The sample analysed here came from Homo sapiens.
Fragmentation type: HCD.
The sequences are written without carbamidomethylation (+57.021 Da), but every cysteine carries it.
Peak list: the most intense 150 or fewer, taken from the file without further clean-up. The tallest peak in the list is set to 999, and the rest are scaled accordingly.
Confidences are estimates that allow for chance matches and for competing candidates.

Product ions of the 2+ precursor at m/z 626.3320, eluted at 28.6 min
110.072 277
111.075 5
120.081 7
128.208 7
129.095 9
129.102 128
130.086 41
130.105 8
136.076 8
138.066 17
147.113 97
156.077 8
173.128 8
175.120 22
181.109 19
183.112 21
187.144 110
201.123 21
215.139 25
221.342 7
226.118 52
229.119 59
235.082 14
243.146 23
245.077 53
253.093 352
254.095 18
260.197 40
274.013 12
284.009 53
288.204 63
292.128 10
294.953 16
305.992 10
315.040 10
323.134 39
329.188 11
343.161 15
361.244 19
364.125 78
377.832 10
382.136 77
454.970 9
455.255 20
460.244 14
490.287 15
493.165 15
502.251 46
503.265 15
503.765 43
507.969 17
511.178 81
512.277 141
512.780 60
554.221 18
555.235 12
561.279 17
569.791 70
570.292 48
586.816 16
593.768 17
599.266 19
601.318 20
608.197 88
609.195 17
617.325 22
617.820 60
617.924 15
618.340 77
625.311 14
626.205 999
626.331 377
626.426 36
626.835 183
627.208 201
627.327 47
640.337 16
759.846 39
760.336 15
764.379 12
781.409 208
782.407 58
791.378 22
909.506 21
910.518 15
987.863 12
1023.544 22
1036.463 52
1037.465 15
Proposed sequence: LDNKYQETLK (confidence 0.99)
Mods: none | Elemental formula: C55H90N14O19 | Monoisotopic mass: 1250.6507 Da | Precursor error: -1.0 ppm | Protein match: Inhibitor of growth protein 2 (ING2, Q9H160) | Location: 52-61 | Species: Homo sapiens | Neutral mass: 1250.649 Da | Residues the ladder does not order: none
Fragment ions: 129.102: y1-H2O, 130.086: y1-NH3, 130.105: y1-H2O M+1, 136.076: imm. Y, 147.113: y1, 201.123: a2, 229.119: b2, 260.197: y2, 343.161: b3, 361.244: y3, 455.255: y7²⁺, 490.287: y4, 503.765: y8-NH3²⁺, 512.277: y8²⁺, 512.780: y8²⁺ M+1, 561.279: y9-NH3²⁺, 569.791: y9²⁺, 570.292: y9²⁺ M+1, 601.318: y5-NH3, 617.325: precursor-H2O²⁺, 617.820: precursor-NH3²⁺, 618.340: y5, 626.331: precursor²⁺, 626.835: precursor²⁺ M+1, 764.379: y6-NH3, 781.409: y6, 782.407: y6 M+1, 909.506: y7, 910.518: y7 M+1, 1023.544: y8